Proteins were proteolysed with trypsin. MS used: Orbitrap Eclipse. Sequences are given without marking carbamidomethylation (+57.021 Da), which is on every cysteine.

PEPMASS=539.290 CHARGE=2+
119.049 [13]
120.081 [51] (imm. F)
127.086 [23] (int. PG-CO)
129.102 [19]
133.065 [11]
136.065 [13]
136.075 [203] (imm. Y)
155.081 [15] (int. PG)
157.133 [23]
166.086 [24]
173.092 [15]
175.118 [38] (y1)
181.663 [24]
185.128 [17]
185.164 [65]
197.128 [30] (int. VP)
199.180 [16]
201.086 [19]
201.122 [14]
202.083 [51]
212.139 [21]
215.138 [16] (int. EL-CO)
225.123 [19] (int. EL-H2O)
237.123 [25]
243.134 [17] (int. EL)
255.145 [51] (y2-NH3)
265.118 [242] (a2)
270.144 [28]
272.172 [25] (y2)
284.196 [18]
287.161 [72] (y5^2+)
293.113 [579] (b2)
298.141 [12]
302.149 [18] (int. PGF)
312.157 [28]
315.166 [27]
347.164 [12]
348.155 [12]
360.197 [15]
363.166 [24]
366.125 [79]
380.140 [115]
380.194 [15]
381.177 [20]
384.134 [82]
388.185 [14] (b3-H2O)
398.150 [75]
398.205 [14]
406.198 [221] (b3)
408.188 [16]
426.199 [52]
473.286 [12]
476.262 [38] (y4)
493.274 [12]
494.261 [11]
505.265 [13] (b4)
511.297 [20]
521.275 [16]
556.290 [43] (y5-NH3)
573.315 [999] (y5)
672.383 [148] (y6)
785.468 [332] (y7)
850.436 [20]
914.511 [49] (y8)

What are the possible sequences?
YELVPGFPR
Chance of being right: 99%

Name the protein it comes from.
Alanine aminotransferase (aspC, P9WQ91), residues 109 to 117.

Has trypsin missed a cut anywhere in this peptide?
No missed cleavages.

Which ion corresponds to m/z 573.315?
m/z 573.315 is identified as y5, representing the last 5 residues (PGFPR), charge 1+.

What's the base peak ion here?
m/z: 573.315 | Ion: y5 | Description: the last 5 residues (PGFPR), charge 1+